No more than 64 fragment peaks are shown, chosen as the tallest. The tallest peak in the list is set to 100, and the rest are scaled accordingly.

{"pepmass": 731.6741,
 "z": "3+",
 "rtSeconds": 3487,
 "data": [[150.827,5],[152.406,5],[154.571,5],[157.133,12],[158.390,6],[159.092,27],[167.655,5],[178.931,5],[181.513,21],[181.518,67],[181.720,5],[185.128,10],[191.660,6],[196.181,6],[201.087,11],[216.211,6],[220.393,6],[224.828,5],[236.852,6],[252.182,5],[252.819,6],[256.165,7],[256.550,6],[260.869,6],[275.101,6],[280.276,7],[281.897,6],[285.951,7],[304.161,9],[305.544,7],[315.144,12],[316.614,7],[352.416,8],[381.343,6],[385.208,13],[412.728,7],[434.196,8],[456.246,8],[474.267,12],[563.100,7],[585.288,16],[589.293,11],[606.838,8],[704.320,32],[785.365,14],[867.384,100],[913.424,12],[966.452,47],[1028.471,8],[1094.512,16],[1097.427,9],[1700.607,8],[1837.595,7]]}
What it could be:
#1 ALAEAEAEQWQVYDDAVER | 99%
Molecular formula: C95H141N25O35; Calculated mass: 2192.0022 Da; Bonds covered: 14 of 18; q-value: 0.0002; Precursor neutral mass: 2192.000 Da
Peaks accounted for: 304.161 is y2, 474.267 is y4, 589.293 is y5, 704.320 is y6, 867.384 is y7, 434.196 is y7²⁺, 966.452 is y8, 1094.512 is y9, 185.128 is b2, 256.165 is b3, 385.208 is b4, 456.246 is b5, 585.288 is b6, 785.365 is b8, 913.424 is b9, 157.133 is a2, 201.087 is internal AE, 315.144 is internal QW, 159.092 is immonium W

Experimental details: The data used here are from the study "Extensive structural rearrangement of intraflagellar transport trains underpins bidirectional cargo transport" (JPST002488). Sample organism: Chlamydomonas reinhardtii. Sample conditions: strain: CC-4422 (dhc1b-3, mt+); genotype: dhc1b-3 temperature-sensitive dynein-2 heavy chain mutant; material: cilia; treatment: 34 °C for 10 hours, in situ DSSO cross-linking; medium: Tris-acetate-phosphate (TAP); extract: DSSO cross-linked peptides, size exclusion chromatography fraction; fraction: SEC C4. The protein sample was treated with trypsin for digestion. The mass spectrometer was Orbitrap Eclipse.